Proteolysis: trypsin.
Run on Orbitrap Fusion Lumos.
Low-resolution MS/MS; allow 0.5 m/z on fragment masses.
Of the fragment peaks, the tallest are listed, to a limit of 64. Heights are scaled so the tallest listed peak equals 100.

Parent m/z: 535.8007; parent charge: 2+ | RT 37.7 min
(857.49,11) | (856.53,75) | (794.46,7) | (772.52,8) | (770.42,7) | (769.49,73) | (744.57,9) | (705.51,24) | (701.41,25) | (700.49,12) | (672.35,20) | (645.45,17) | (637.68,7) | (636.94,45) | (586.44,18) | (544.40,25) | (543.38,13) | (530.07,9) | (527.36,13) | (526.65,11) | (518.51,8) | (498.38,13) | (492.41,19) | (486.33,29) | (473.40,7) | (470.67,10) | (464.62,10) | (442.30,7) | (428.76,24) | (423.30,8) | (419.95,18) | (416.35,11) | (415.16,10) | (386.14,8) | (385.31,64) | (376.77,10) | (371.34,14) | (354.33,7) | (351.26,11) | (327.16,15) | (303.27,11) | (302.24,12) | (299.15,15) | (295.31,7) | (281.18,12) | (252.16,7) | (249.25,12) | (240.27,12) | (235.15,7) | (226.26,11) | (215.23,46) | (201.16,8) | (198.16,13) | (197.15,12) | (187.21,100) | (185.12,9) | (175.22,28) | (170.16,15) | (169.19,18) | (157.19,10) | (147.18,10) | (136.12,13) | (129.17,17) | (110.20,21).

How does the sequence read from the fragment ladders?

With m/z 535.8007 and charge 2+, the precursor has a neutral mass of 1069.587 Da.

Starting from water plus a proton (19.018), the y series reads from the C-terminus:
y1 175.22: +156.20 = R
y2 303.27: +128.05 = K/Q
y3 416.35: +113.08 = L/I
y4 544.40: +128.05 = K/Q
y5 672.35: +127.95 = K/Q
y6 769.49: +97.14 = P
y7 856.53: +87.04 = S
Delta mass, final y ion to intact peptide (MH+): 214.06 = possibly D + V, or L/I + T

From a start of one proton (1.007), the b ions read from the N-terminal end:
b2 215.23: +214.22 = possibly D + V, or L/I + T
b3 302.24: +87.01 = S

Putting the steps together: {214.22}SP(K/Q)(K/Q)L(K/Q)R. This is not a full sequence. L is written for L/I.

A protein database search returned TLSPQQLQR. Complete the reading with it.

TL weighs 214.132, for the gap of 214.22.
Total: 1069.588 Da calculated, 1069.587 Da from the precursor.

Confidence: 99%
Fragment ions: y1-H2O+ = 157.19, y1+ = 175.22, a2+ = 187.21, b2-H2O+ = 197.15, b2+ = 215.23, b3+ = 302.24, y2+ = 303.27, y6++ = 385.31, y3+ = 416.35, y7++ = 428.76, y4+ = 544.40, y5+ = 672.35, y6+ = 769.49, y6+ 13C = 770.42, y7+ = 856.53, y7+ 13C = 857.49